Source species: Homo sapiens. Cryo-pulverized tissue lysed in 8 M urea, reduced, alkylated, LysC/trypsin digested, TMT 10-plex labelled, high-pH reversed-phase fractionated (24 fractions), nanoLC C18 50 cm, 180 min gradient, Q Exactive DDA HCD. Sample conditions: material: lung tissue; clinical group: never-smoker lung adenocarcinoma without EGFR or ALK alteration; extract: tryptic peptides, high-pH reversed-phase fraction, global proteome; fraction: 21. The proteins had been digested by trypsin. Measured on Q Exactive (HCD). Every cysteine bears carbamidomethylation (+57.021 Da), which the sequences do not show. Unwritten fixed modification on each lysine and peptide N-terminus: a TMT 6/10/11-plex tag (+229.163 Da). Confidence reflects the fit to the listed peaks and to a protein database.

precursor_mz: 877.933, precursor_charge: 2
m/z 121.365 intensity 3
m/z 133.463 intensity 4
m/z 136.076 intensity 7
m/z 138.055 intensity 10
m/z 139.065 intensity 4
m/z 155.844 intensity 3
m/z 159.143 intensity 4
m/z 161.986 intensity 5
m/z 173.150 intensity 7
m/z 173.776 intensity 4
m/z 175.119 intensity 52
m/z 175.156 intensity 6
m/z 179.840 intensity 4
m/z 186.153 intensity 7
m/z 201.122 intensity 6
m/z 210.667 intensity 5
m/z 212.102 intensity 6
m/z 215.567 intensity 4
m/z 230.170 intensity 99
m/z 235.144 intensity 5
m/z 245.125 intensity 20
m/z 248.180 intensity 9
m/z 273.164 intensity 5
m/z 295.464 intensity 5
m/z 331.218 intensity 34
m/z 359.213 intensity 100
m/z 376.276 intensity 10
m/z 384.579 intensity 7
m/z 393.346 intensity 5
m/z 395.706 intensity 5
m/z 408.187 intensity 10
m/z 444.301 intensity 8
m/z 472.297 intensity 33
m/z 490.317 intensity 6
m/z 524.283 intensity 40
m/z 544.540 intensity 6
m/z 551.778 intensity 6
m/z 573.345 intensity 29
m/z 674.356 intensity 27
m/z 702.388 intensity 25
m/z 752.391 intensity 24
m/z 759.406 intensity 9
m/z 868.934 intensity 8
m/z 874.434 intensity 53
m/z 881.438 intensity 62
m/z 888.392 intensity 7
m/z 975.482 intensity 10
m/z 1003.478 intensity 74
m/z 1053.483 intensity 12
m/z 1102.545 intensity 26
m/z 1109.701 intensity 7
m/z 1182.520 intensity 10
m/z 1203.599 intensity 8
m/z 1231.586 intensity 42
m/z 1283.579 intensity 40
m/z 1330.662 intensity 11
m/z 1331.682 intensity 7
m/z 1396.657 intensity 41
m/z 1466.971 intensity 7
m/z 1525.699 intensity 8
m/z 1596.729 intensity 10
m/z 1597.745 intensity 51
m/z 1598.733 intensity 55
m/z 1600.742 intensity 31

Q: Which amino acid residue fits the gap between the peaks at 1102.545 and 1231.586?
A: A difference of 129.041 is observed; it matches glutamate (E), residue mass 129.043.

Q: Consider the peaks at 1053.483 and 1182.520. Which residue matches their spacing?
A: gap=129.037; residue=glutamate (E); residue mass=129.043

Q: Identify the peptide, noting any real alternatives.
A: EITEGDEVEVYSR (0.99)

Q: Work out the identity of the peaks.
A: 359.21 = b1 | 230.17 = cleaved tag | 1003.48 = b7 | 881.44 = y7 | 874.43 = b6 | 175.12 = y1 | 1231.59 = b9 | 1396.66 = y12 | 524.28 = y4 | 1283.58 = y11 | 331.22 = a1 | 472.30 = b2 | 573.35 = b3 | 1102.55 = b8 | 702.39 = b4 | 752.39 = y6 | 245.13 = y2-NH3 | 1053.48 = y9 | 1330.66 = b10 | 408.19 = y3-NH3 | 1182.52 = y10 | 975.48 = a7 | 759.41 = b5 | 868.93 = precursor-H2O^2 | 444.30 = a2 | 1203.60 = a9 | 136.08 = immonium Y

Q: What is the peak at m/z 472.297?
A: Assignment for m/z 472.297: b2, i.e. the first 2 residues (EI), charge 1+.